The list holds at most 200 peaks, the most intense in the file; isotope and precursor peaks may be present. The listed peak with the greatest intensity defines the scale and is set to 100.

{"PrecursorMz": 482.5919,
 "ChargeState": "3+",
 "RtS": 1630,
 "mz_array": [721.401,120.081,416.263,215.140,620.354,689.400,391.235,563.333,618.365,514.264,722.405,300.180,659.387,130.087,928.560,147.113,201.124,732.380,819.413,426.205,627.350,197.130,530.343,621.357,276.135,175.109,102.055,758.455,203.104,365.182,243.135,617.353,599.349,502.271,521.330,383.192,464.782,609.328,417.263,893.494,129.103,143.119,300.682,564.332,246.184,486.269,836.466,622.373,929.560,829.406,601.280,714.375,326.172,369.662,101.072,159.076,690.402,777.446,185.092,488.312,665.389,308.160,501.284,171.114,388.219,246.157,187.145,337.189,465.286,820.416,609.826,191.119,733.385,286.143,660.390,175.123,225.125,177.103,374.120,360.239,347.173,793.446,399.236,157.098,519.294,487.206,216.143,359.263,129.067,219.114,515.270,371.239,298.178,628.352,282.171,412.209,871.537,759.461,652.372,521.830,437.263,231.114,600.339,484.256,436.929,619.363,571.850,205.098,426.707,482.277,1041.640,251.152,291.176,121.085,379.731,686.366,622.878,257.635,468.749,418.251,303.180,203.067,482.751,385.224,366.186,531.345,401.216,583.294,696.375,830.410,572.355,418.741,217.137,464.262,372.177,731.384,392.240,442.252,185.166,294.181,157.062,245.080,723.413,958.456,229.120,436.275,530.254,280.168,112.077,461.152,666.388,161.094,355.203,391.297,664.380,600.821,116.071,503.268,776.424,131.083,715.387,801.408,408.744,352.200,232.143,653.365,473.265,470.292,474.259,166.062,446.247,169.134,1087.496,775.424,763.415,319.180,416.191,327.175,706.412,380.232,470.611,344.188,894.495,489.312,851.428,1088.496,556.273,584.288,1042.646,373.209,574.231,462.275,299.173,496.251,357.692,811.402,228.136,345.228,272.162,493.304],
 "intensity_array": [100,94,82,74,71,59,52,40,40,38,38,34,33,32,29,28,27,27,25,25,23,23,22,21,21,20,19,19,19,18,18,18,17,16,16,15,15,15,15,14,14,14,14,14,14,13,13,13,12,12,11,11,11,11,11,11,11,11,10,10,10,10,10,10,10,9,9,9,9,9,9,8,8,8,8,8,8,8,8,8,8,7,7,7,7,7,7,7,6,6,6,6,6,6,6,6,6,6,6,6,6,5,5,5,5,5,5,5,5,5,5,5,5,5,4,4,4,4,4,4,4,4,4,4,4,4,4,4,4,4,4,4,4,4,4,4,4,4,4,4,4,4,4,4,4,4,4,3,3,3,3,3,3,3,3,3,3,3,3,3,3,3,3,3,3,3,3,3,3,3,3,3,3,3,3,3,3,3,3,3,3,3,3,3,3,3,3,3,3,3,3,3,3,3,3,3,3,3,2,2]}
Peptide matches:
  DLRELSDEELVK, probability 99%
Theoretical neutral mass: 1444.7409 Da; Precursor mass error: +8.9 ppm; Intensity explained: 22%; Cleavages seen: 10 of 11; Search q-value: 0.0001; Protein match: Large ribosomal subunit protein uL29 (rpmC, A0A1M6G8I7); Protein positions: 5-16; Observed mass: 1444.754 Da; Order taken from the database: D1-L2
Fragment ions:
mz,ion
147.113,y1
246.184,y2
359.263,y3
488.312,y4
617.353,y5
732.380,y6
819.413,y7
609.328,y10++
229.120,b2
385.224,b3
514.264,b4
257.635,b4++
627.350,b5
714.375,b6
357.692,b6++
829.406,b7
958.456,b8
1087.496,b9
129.103,y1-H2O
130.087,y1-NH3
470.292,y4-H2O
599.349,y5-H2O
300.180,y5-H2O++
801.408,y7-H2O
600.821,y10-NH3++
496.251,b4-H2O
696.375,b6-H2O
811.402,b7-H2O
201.124,a2
486.269,a4
102.055,imm(E)
300.682,y5-H2O++ 13C
489.312,y4 13C
515.270,b4 13C
609.826,y10++ 13C
628.352,b5 13C
733.385,y6 13C
820.416,y7 13C
830.410,b7 13C
1088.496,b9 13C
Probable second peptide in the scan: AGFAVQPFK (2+, m/z 482.77): b2 129.067, b3 276.135, y2 294.181, b4 347.173, y3 391.235, y4 519.294, y5 618.365, y6 689.400, y7 836.466, y8 893.494

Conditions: The sample material stems from Desulfofundulus sp. TPOSR. Sample details: strain: TPOSR (DSM 110707); genome: GCF_011393055.1; material: cells; treatment: lactate (20 mM) as electron donor; time: mid-exponential phase. Proteolysis was carried out with trypsin. Setup: Orbitrap Exploris 480, HCD.